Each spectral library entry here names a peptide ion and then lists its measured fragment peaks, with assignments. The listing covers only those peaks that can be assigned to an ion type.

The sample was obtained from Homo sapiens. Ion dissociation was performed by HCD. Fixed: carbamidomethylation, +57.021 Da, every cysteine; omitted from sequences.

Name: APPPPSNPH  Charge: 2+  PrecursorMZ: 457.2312
```
(110.072,2) Imm-H,
(141.103,71) a2,
(156.077,12) y1,
(169.098,46) b2,
(195.114,7) int. PP,
(235.120,14) y2-H2O,
(253.131,18) y2,
(266.152,4) b3,
(299.136,3) int. PSN,
(324.659,31) y6^2+,
(373.187,21) y7^2+,
(396.190,15) int. PPSN,
(421.714,7) y8^2+,
(493.244,20) int. PPPSN,
(551.260,36) y5,
(648.312,64) y6,
(745.367,100) y7
```
ID confidence: 99%

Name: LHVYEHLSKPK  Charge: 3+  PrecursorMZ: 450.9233
```
(110.072,77) Imm-H,
(129.102,52) y1-H2O,
(136.076,13) Imm-Y,
(147.113,6) y1,
(209.140,14) int. HV-CO,
(216.134,7) int. SK,
(223.156,35) a2,
(226.156,24) y2-H2O,
(235.144,16) int. VY-CO,
(237.134,18) int. HV,
(244.166,48) y2,
(251.150,100) b2,
(263.140,7) int. VY,
(346.216,6) y6-H2O^2+,
(350.219,16) b3,
(390.195,16) b6^2+,
(413.228,60) y10^3+,
(413.561,62) y10^3+ M+1,
(444.920,22) precursor-H2O^3+,
(445.252,23) precursor-NH3^3+,
(459.292,46) y4,
(529.239,26) int. HVYE,
(541.802,14) y9-H2O^2+,
(550.809,65) y9^2+,
(572.379,33) y5,
(619.337,18) y10^2+,
(642.325,21) b5,
(709.436,15) y6,
(779.382,14) b6
```
ID confidence: 99%

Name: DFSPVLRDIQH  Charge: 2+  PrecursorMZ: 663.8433
```
(101.071,5) Imm-Q,
(110.072,45) Imm-H,
(120.081,12) Imm-F,
(156.077,100) y1,
(169.133,8) int. PV-CO,
(197.129,7) int. PV,
(235.108,60) a2,
(263.103,35) b2,
(266.126,5) y2-H2O,
(267.109,11) y2-NH3,
(350.135,10) b3,
(480.768,7) y8-NH3^2+,
(489.280,49) y8^2+,
(524.287,6) y9-NH3^2+,
(532.797,25) y9^2+,
(606.330,6) y10^2+,
(606.832,7) y10^2+ M+1,
(655.333,10) precursor-NH3^2+,
(668.346,7) y5,
(880.498,6) y7,
(930.470,15) b8,
(960.525,6) y8-NH3,
(977.553,43) y8,
(1043.547,9) b9,
(1064.586,13) y9,
(1143.621,9) a10,
(1171.614,38) b10
```
ID confidence: 99%

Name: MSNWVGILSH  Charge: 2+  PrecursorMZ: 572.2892
```
(110.073,22) Imm-H,
(156.078,74) y1,
(159.093,23) Imm-W,
(191.086,24) a2,
(201.071,4) b2-H2O,
(201.125,4) int. LS,
(202.084,4) int. SN,
(219.082,19) b2,
(225.101,16) y2-H2O,
(243.111,66) y2,
(273.137,28) int. NW-CO,
(284.198,7) int. GIL,
(301.134,14) int. NW,
(315.114,22) b3-H2O,
(333.125,29) b3,
(356.196,36) y3,
(388.164,14) int. SNW,
(400.202,8) int. NWV,
(469.282,7) y4,
(491.211,20) a4,
(508.295,4) y5-H2O,
(519.205,10) b4,
(526.303,100) y5,
(563.778,8) precursor-NH3^2+,
(601.249,9) b5-NH3,
(625.371,57) y6,
(811.454,22) y7,
(925.496,9) y8,
(1012.529,15) y9
```
ID confidence: 99%

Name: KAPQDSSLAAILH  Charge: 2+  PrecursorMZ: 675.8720
```
(110.072,33) Imm-H,
(156.077,100) y1,
(200.139,9) b2,
(226.118,13) int. PQ,
(251.151,10) y2-H2O,
(269.161,40) y2,
(341.145,4) int. PQD,
(453.282,3) y4,
(540.274,5) b5,
(576.310,12) y11^2+,
(811.469,12) y8,
(926.494,10) y9,
(969.495,12) b10,
(1082.582,25) b11,
(1151.595,11) y11,
(1195.665,29) b12,
(1196.668,30) b12 M+1
```
ID confidence: 99%